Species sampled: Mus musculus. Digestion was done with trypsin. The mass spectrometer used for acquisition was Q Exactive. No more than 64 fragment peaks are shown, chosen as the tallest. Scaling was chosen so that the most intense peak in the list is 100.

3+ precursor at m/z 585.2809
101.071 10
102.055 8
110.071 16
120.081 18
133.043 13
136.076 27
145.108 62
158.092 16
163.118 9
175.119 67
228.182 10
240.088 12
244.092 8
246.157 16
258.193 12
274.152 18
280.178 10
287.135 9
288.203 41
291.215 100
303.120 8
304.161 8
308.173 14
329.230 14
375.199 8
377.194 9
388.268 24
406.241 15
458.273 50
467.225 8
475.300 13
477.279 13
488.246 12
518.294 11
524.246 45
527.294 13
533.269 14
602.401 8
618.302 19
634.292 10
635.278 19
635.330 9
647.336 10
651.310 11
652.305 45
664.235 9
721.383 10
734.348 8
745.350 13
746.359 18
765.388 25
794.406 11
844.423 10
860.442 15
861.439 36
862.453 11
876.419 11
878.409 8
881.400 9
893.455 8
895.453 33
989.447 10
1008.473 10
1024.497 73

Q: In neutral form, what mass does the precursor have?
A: A neutral mass of 1752.821 Da follows from (m/z − 1.00728) × 3.

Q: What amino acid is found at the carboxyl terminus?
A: Arginine (R).

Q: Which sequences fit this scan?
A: (itraq4)-LAEC(cam)QDQLQGYER - 0.99

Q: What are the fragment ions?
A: 175.119 = y1 | 304.161 = y2 | 467.225 = y3 | 524.246 = y4 | 652.305 = y5 | 765.388 = y6 | 893.455 = y7 | 1008.473 = y8 | 258.193 = b1 | 329.230 = b2 | 458.273 = b3 | 618.302 = b4 | 746.359 = b5 | 989.447 = b7 | 158.092 = y1-NH3 | 287.135 = y2-NH3 | 634.292 = y5-H2O | 635.278 = y5-NH3 | 876.419 = y7-NH3 | 101.071 = imm. Q | 102.055 = imm. E | 133.043 = imm. C(cam) | 136.076 = imm. Y | 145.108 = tag ion